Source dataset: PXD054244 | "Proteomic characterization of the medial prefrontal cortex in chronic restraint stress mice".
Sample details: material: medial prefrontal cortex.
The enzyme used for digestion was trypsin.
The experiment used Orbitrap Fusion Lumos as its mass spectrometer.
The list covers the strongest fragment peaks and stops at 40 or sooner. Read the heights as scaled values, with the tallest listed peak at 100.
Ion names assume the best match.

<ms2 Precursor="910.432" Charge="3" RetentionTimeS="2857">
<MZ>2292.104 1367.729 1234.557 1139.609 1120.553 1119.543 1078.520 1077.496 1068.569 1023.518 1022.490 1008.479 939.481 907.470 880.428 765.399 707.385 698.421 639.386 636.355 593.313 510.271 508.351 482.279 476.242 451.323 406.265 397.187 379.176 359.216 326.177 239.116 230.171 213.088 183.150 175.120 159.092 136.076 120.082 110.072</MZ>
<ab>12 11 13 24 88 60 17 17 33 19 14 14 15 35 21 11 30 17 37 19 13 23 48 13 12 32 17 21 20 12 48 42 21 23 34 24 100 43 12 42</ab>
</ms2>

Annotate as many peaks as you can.
451.323 (y1), 639.386 (y3), 406.265 (b1), 636.355 (b3), 765.399 (b4), 880.428 (b5), 1008.479 (b7), 136.076 (Imm-Y), 159.092 (Imm-W)

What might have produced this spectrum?
1. [+304.2071]-TTEEDAGSYSC[+57.0215]WVDNAMGK[+304.2071] - 99%